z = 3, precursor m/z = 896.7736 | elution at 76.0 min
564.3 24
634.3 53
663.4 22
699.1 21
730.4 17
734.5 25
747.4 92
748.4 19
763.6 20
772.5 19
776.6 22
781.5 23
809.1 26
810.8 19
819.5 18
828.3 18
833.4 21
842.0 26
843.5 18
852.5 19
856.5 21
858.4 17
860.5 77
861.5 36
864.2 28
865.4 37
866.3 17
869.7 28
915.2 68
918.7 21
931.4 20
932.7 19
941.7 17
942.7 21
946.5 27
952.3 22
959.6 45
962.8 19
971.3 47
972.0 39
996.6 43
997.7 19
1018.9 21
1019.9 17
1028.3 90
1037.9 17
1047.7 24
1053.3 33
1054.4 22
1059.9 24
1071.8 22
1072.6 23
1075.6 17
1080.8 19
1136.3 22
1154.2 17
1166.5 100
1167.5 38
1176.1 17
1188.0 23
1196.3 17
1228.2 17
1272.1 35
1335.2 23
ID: AM[Oxidation]EFDC[Carbamidomethyl]LLGISSEFIVLIEQETK
Match confidence: 0.90
Molecular formula: C119H190N26O40S2; Precursor mass error: -3.1 ppm; Matched intensity: 48%; Backbone bonds with an ion: 8 of 22; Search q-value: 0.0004; Source protein: Signal-induced proliferation-associated 1-like protein 1 (Sipa1l1, Q8C0T5); Protein positions: 871-893; Observed mass: 2687.299 Da; Residues the ladder does not order: A1-L8, G9-I10, S11-F14, E19-T22
Explained peaks: 634.3 y5; 747.4 y6; 860.5 y7; 959.6 y8; 1072.6 y9; 996.6 b8; 1166.5 b10; 809.1 b14²⁺; 915.2 b16²⁺; 971.3 b17²⁺; 1028.3 b18²⁺; 1272.1 b22²⁺; 730.4 y6-NH3; 843.5 y7-NH3; 865.4 b15²⁺ or b7-H2O; 748.4 y6 13C; 861.5 y7 13C; 997.7 b8 13C; 1167.5 b10 13C

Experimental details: Organisms in this study: Mus musculus and Rattus norvegicus. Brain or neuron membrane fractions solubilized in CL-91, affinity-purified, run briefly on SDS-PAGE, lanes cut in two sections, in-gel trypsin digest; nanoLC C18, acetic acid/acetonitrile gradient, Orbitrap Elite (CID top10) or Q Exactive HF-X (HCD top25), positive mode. Recorded for this sample: material: brain membrane fraction; treatment: affinity purification with anti-NRX1A; method: Orbitrap Elite, CID top10. Proteins were digested with trypsin. Which fragmentation method? CID. Fragment masses are of low resolution, good to about 0.5 m/z.